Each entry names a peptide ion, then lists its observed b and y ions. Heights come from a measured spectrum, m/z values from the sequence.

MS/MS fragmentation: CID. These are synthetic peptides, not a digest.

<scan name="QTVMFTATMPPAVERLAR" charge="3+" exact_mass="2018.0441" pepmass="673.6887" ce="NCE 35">
<ions>
<ion mz="706.888" intensity="100.0" ion="y13²⁺"/>
<ion mz="780.422" intensity="76.0" ion="y14²⁺"/>
<ion mz="895.476" intensity="59.9" ion="y16²⁺"/>
<ion mz="620.845" intensity="57.2" ion="y11²⁺"/>
<ion mz="656.364" intensity="57.2" ion="y12²⁺"/>
<ion mz="845.942" intensity="56.1" ion="y15²⁺"/>
<ion mz="504.801" intensity="37.7" ion="y9²⁺"/>
<ion mz="570.321" intensity="25.0" ion="y10²⁺"/>
<ion mz="708.339" intensity="17.5" ion="b6"/>
<ion mz="779.376" intensity="5.5" ion="b7"/>
<ion mz="911.542" intensity="5.0" ion="y8"/>
<ion mz="946.000" intensity="4.5" ion="y17²⁺"/>
<ion mz="515.341" intensity="3.0" ion="y4"/>
<ion mz="607.291" intensity="2.9" ion="b5"/>
<ion mz="460.222" intensity="2.6" ion="b4"/>
<ion mz="258.174" intensity="2.4" ion="y4²⁺"/>
<ion mz="230.114" intensity="2.3" ion="b2"/>
<ion mz="329.182" intensity="2.2" ion="b3"/>
<ion mz="456.275" intensity="2.0" ion="y8²⁺"/>
<ion mz="743.452" intensity="1.5" ion="y6"/>
<ion mz="887.455" intensity="1.3" ion="b16²⁺"/>
<ion mz="880.423" intensity="1.3" ion="b8"/>
<ion mz="372.230" intensity="1.0" ion="y6²⁺"/>
<ion mz="644.384" intensity="1.0" ion="y5"/>
<ion mz="1011.464" intensity="1.0" ion="b9"/>
<ion mz="1008.595" intensity="0.9" ion="y9"/>
<ion mz="814.489" intensity="0.9" ion="y7"/>
<ion mz="922.974" intensity="0.8" ion="b17²⁺"/>
<ion mz="359.240" intensity="0.8" ion="y3"/>
<ion mz="830.913" intensity="0.6" ion="b15²⁺"/>
<ion mz="407.748" intensity="0.3" ion="y7²⁺"/>
<ion mz="246.156" intensity="0.3" ion="y2"/>
<ion mz="1108.517" intensity="0.2" ion="b10"/>
<ion mz="1139.635" intensity="0.1" ion="y10"/>
<ion mz="1240.683" intensity="0.1" ion="y11"/>
<ion mz="1375.675" intensity="0.1" ion="b13"/>
</ions>
</scan>

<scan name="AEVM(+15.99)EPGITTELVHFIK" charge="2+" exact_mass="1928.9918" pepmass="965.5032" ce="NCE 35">
<ions>
<ion mz="1354.773" intensity="100.0" ion="y12"/>
<ion mz="1087.615" intensity="29.6" ion="y9"/>
<ion mz="865.463" intensity="25.4" ion="y15²⁺"/>
<ion mz="1483.816" intensity="13.3" ion="y13"/>
<ion mz="843.392" intensity="12.8" ion="b8"/>
<ion mz="677.890" intensity="11.7" ion="y12²⁺"/>
<ion mz="815.929" intensity="9.8" ion="y14²⁺"/>
<ion mz="544.311" intensity="9.4" ion="y9²⁺"/>
<ion mz="544.324" intensity="9.4" ion="y4"/>
<ion mz="576.233" intensity="9.0" ion="b5"/>
<ion mz="986.567" intensity="8.5" ion="y8"/>
<ion mz="1386.682" intensity="6.9" ion="b13"/>
<ion mz="1257.720" intensity="5.9" ion="y11"/>
<ion mz="643.393" intensity="5.3" ion="y5"/>
<ion mz="1523.741" intensity="5.2" ion="b14"/>
<ion mz="885.519" intensity="4.0" ion="y7"/>
<ion mz="756.477" intensity="3.9" ion="y6"/>
<ion mz="892.450" intensity="3.9" ion="b16²⁺"/>
<ion mz="407.265" intensity="3.7" ion="y3"/>
<ion mz="1200.699" intensity="3.6" ion="y10"/>
<ion mz="835.908" intensity="3.6" ion="b15²⁺"/>
<ion mz="447.191" intensity="3.6" ion="b4"/>
<ion mz="1670.809" intensity="2.9" ion="b15"/>
<ion mz="944.439" intensity="2.7" ion="b9"/>
<ion mz="1287.614" intensity="2.4" ion="b12"/>
<ion mz="1783.894" intensity="2.3" ion="b16"/>
<ion mz="730.308" intensity="1.9" ion="b7"/>
<ion mz="742.411" intensity="1.9" ion="y13²⁺"/>
<ion mz="762.374" intensity="1.8" ion="b14²⁺"/>
<ion mz="300.155" intensity="1.5" ion="b3"/>
<ion mz="1630.851" intensity="1.5" ion="y14"/>
<ion mz="1045.487" intensity="0.9" ion="b10"/>
<ion mz="673.286" intensity="0.9" ion="b6"/>
<ion mz="1174.530" intensity="0.8" ion="b11"/>
<ion mz="493.787" intensity="0.7" ion="y8²⁺"/>
<ion mz="1729.919" intensity="0.5" ion="y15"/>
<ion mz="600.853" intensity="0.3" ion="y10²⁺"/>
<ion mz="629.364" intensity="0.2" ion="y11²⁺"/>
<ion mz="1858.962" intensity="0.2" ion="y16"/>
</ions>
</scan>

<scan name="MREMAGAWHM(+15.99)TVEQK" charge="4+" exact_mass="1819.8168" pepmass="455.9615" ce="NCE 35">
<ions>
<ion mz="601.785" intensity="100.0" ion="y10²⁺"/>
<ion mz="537.755" intensity="69.4" ion="y8²⁺"/>
<ion mz="637.303" intensity="44.8" ion="y11²⁺"/>
<ion mz="401.526" intensity="34.3" ion="y10³⁺"/>
<ion mz="310.138" intensity="32.0" ion="b5²⁺"/>
<ion mz="619.269" intensity="21.3" ion="b5"/>
<ion mz="548.232" intensity="19.5" ion="b4"/>
<ion mz="563.933" intensity="18.4" ion="y14³⁺"/>
<ion mz="440.188" intensity="12.8" ion="b11³⁺"/>
<ion mz="417.191" intensity="11.8" ion="b3"/>
<ion mz="274.620" intensity="11.4" ion="b4²⁺"/>
<ion mz="573.274" intensity="11.4" ion="y9²⁺"/>
<ion mz="425.205" intensity="11.1" ion="y11³⁺"/>
<ion mz="382.518" intensity="8.4" ion="y9³⁺"/>
<ion mz="516.225" intensity="7.9" ion="b13³⁺"/>
<ion mz="404.214" intensity="6.8" ion="y3"/>
<ion mz="374.167" intensity="6.8" ion="b7²⁺"/>
<ion mz="338.649" intensity="6.1" ion="b6²⁺"/>
<ion mz="676.291" intensity="5.2" ion="b6"/>
<ion mz="358.839" intensity="4.9" ion="y8³⁺"/>
<ion mz="406.505" intensity="4.1" ion="b10³⁺"/>
<ion mz="288.149" intensity="3.6" ion="b2"/>
<ion mz="558.911" intensity="3.2" ion="b14³⁺"/>
<ion mz="604.330" intensity="3.1" ion="y5"/>
<ion mz="376.186" intensity="2.6" ion="y6²⁺"/>
<ion mz="709.312" intensity="2.3" ion="b12²⁺"/>
<ion mz="659.778" intensity="2.0" ion="b11²⁺"/>
<ion mz="467.207" intensity="1.7" ion="b8²⁺"/>
<ion mz="503.282" intensity="1.7" ion="y4"/>
<ion mz="473.211" intensity="1.6" ion="b12³⁺"/>
<ion mz="751.365" intensity="1.6" ion="y6"/>
<ion mz="609.254" intensity="1.3" ion="b10²⁺"/>
<ion mz="209.099" intensity="1.3" ion="b3²⁺"/>
<ion mz="147.113" intensity="1.2" ion="y1"/>
<ion mz="747.328" intensity="1.0" ion="b7"/>
<ion mz="511.899" intensity="0.9" ion="y13³⁺"/>
<ion mz="252.145" intensity="0.9" ion="y4²⁺"/>
<ion mz="773.834" intensity="0.9" ion="b13²⁺"/>
<ion mz="702.824" intensity="0.4" ion="y12²⁺"/>
<ion mz="888.424" intensity="0.2" ion="y7"/>
<ion mz="933.407" intensity="0.1" ion="b8"/>
<ion mz="767.345" intensity="0.1" ion="y13²⁺"/>
<ion mz="138.089" intensity="0.1" ion="y2²⁺"/>
<ion mz="1074.504" intensity="0.1" ion="y8"/>
</ions>
</scan>

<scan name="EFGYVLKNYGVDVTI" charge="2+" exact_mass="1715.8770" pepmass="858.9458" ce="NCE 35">
<ions>
<ion mz="742.875" intensity="100.0" ion="b13²⁺"/>
<ion mz="693.340" intensity="87.5" ion="b12²⁺"/>
<ion mz="793.398" intensity="73.9" ion="b14²⁺"/>
<ion mz="1270.647" intensity="70.5" ion="b11"/>
<ion mz="1484.742" intensity="37.2" ion="b13"/>
<ion mz="709.356" intensity="32.5" ion="b6"/>
<ion mz="1114.557" intensity="31.3" ion="b9"/>
<ion mz="1008.536" intensity="29.8" ion="y9"/>
<ion mz="1121.620" intensity="28.2" ion="y10"/>
<ion mz="596.271" intensity="22.6" ion="b5"/>
<ion mz="1385.674" intensity="19.9" ion="b12"/>
<ion mz="837.451" intensity="14.0" ion="b7"/>
<ion mz="1220.688" intensity="13.2" ion="y11"/>
<ion mz="447.245" intensity="13.0" ion="y4"/>
<ion mz="1171.578" intensity="10.6" ion="b10"/>
<ion mz="766.398" intensity="9.8" ion="y7"/>
<ion mz="635.827" intensity="9.8" ion="b11²⁺"/>
<ion mz="951.493" intensity="9.6" ion="b8"/>
<ion mz="603.335" intensity="9.1" ion="y6"/>
<ion mz="692.380" intensity="8.3" ion="y12²⁺"/>
<ion mz="880.441" intensity="6.5" ion="y8"/>
<ion mz="720.890" intensity="6.2" ion="y13²⁺"/>
<ion mz="586.293" intensity="6.0" ion="b10²⁺"/>
<ion mz="497.203" intensity="4.9" ion="b4"/>
<ion mz="546.313" intensity="4.0" ion="y5"/>
<ion mz="1440.773" intensity="3.5" ion="y13"/>
<ion mz="332.218" intensity="2.6" ion="y3"/>
<ion mz="1383.752" intensity="1.2" ion="y12"/>
<ion mz="334.140" intensity="1.1" ion="b3"/>
<ion mz="561.314" intensity="0.8" ion="y10²⁺"/>
<ion mz="277.118" intensity="0.7" ion="b2"/>
<ion mz="504.772" intensity="0.2" ion="y9²⁺"/>
<ion mz="476.250" intensity="0.1" ion="b8²⁺"/>
</ions>
</scan>

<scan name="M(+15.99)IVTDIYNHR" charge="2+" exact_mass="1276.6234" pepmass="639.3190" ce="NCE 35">
<ions>
<ion mz="918.443" intensity="100.0" ion="y7"/>
<ion mz="1017.511" intensity="66.6" ion="y8"/>
<ion mz="589.284" intensity="44.1" ion="y4"/>
<ion mz="702.368" intensity="39.2" ion="y5"/>
<ion mz="360.195" intensity="35.5" ion="b3"/>
<ion mz="817.395" intensity="33.3" ion="y6"/>
<ion mz="509.259" intensity="32.0" ion="y8²⁺"/>
<ion mz="261.127" intensity="16.9" ion="b2"/>
<ion mz="426.221" intensity="15.5" ion="y3"/>
<ion mz="576.270" intensity="14.2" ion="b5"/>
<ion mz="459.725" intensity="9.3" ion="y7²⁺"/>
<ion mz="689.354" intensity="7.8" ion="b6"/>
<ion mz="312.178" intensity="7.4" ion="y2"/>
<ion mz="1103.519" intensity="5.1" ion="b9"/>
<ion mz="461.243" intensity="4.0" ion="b4"/>
<ion mz="565.801" intensity="3.5" ion="y9²⁺"/>
<ion mz="852.417" intensity="2.9" ion="b7"/>
<ion mz="409.201" intensity="2.5" ion="y6²⁺"/>
<ion mz="1130.595" intensity="2.3" ion="y9"/>
<ion mz="966.460" intensity="2.2" ion="b8"/>
<ion mz="552.263" intensity="1.0" ion="b9²⁺"/>
<ion mz="351.688" intensity="0.9" ion="y5²⁺"/>
</ions>
</scan>